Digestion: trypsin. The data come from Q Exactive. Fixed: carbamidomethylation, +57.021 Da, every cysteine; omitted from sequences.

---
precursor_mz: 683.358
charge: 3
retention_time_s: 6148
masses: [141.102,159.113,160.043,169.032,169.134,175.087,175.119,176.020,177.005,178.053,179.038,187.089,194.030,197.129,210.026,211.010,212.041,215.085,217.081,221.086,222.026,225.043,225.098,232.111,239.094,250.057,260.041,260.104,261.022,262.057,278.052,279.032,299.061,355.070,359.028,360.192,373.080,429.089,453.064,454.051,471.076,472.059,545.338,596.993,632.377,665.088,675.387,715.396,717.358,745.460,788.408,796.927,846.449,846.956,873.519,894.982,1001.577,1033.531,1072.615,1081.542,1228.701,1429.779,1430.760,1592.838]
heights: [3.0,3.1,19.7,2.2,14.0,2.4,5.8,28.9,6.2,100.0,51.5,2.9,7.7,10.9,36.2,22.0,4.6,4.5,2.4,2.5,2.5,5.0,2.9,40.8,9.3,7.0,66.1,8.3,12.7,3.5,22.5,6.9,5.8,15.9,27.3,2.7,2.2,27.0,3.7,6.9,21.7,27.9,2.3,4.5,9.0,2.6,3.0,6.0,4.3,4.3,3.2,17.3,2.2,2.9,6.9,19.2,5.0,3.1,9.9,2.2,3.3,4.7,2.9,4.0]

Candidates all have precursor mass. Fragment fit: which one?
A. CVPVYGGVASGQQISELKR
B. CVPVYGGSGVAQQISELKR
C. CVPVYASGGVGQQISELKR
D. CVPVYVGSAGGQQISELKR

CVPVYGGSGVAQQISELKR, choice B. Matched b and y ions: 13 for A, 15 for B, 13 for C and 13 for D.

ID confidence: high, 99%
Ions assigned:
| m/z | ion |
|---|---|
| 175.12 | y1 |
| 232.11 | a2 |
| 260.10 | b2 |
| 545.34 | y4 |
| 596.99 | y17(3+) |
| 632.38 | y5 |
| 715.40 | y14(2+) |
| 745.46 | y6 |
| 788.41 | y15-17(2+) |
| 796.93 | y15(2+) |
| 846.45 | y16(2+) |
| 846.96 | y16(2+) 13C |
| 873.52 | y7 |
| 894.98 | y17(2+) |
| 1001.58 | y8 |
| 1072.62 | y9 |
| 1228.70 | y11 |
| 1429.78 | y14 |
| 1592.84 | y15 |